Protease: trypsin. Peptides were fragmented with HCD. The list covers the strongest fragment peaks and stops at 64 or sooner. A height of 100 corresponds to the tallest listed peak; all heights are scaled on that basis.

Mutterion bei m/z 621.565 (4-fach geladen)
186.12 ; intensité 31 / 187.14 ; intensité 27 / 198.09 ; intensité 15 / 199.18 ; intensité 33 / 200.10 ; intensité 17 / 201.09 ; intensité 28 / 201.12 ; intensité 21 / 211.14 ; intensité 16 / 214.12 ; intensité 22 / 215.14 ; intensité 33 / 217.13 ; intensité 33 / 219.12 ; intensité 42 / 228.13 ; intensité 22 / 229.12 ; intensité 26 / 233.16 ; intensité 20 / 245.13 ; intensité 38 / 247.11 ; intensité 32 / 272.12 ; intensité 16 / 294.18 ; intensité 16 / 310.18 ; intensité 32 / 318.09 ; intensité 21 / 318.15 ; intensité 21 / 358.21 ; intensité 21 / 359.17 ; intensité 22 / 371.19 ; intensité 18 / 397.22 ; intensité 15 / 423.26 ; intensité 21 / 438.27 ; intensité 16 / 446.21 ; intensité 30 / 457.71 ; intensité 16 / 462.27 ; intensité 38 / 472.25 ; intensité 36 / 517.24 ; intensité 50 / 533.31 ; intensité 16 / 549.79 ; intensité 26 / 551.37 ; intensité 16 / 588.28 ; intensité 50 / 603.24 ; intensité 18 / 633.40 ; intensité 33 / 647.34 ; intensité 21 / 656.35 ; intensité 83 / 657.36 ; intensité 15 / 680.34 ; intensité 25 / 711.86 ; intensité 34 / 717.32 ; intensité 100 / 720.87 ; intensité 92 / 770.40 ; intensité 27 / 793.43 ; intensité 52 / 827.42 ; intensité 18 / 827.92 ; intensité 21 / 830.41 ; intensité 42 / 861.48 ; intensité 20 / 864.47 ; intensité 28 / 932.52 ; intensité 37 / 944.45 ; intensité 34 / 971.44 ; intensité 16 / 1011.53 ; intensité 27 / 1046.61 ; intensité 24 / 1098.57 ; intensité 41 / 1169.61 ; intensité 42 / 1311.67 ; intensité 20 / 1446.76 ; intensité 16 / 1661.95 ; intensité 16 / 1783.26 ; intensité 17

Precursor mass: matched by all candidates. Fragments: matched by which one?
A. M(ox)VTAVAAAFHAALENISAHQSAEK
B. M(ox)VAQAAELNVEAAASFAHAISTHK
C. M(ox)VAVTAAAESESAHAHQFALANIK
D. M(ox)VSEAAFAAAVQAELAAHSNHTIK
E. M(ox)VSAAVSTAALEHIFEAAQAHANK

B
Matched b and y ions stand at 1 for A, 21 for B, 2 for C, 1 for D and 1 for E.

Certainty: 99%
Fragment assignments: NV-CO internal (186.12); AQ internal (200.10); AE internal (201.09); IS internal (201.12); NV internal (214.12); a2 (219.12); LN internal (228.13); VE internal (229.12); b2 (247.11); AAE internal (272.12); b3 (318.15); VEAA internal (371.19); y7++ (397.22); b4 (446.21); y4 (472.25); b5 (517.24); y10++ (549.79); b6 (588.28); y13-H2O++ (647.34); y13++ (656.35); y14-H2O++ (711.86); b7 (717.32); y14++ (720.87); y15++ (770.40); y7 (793.43); y16++ (827.42); y16++ isotope (827.92); b8 (830.41); y8 (864.47); b9 (944.45); y9 (1011.53); y10 (1098.57); y11 (1169.61); y13 (1311.67)